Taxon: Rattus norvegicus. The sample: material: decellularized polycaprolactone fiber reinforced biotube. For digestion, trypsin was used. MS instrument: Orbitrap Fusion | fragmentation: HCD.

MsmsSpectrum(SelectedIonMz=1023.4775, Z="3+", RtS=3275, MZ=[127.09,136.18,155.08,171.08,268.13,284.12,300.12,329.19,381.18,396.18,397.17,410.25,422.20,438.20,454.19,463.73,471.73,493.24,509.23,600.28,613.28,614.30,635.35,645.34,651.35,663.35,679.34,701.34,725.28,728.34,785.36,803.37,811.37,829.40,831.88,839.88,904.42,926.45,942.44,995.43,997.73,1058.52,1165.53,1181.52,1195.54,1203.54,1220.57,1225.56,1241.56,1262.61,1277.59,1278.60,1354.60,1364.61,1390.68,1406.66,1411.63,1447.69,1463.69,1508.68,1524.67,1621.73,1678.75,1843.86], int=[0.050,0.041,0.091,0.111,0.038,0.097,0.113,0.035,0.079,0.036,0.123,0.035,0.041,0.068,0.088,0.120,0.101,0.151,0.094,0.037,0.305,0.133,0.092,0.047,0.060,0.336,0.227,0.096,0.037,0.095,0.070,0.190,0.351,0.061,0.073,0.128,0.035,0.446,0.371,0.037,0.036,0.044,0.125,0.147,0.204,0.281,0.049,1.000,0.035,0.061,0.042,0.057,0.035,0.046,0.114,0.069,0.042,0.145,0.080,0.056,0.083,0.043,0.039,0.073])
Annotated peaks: 329.19 -> y_3 +GPR, 701.34 -> y_7, 829.40 -> y_9 +GA, 926.45 -> y_10 +P, 463.73 -> y_10++, 1225.56 -> y_13 +P[Oxidation]GE, 613.28 -> y_13++, 1354.60 -> y_14 +E, 1411.63 -> y_15 +G, 1524.67 -> y_16 +P[Oxidation], 1621.73 -> y_17 +P, 811.37 -> y_17++, 1678.75 -> y_18 +G, 839.88 -> y_18++, 1203.54 -> y_25++, 1364.61 -> y_29++, 663.35 -> b_8, 1058.52 -> b_12, 1262.61 -> b_14 +GF, 1390.68 -> b_15 +Q, 1447.69 -> b_16 +G, 1843.86 -> b_20, 645.34 -> b_8-H2O, 635.35 -> a_8, 127.09 -> int(GP-CO), 155.08 -> int(GP), 171.08 -> int(P[Oxidation]G), 268.13 -> int(P[Oxidation]GP), 284.12 -> int(GEP), 300.12 -> int(P[Oxidation]GE), 396.18 -> int(P[Oxidation]GPQ), 397.17 -> int(PP[Oxidation]GE), 422.20 -> int(P[Oxidation]GPPG), 454.19 -> int(P[Oxidation]GEPG), 493.24 -> int(P[Oxidation]GPPGA), 600.28 -> int(P[Oxidation]GPQGF)
Putative peptide: GLP[Oxidation]GPPGAP[Oxidation]GPQGFQGPP[Oxidation]GEP[Oxidation]GEPGASGPMGPR
Certainty: less likely, 15%
Runners-up: GLP[Oxidation]GPPGAP[Oxidation]GPQGFQGPP[Oxidation]GEPGEP[Oxidation]GASGPMGPR - less likely, 10%; GLPGPP[Oxidation]GAP[Oxidation]GPQGFQGPP[Oxidation]GEP[Oxidation]GEPGASGPMGPR - less likely, 10%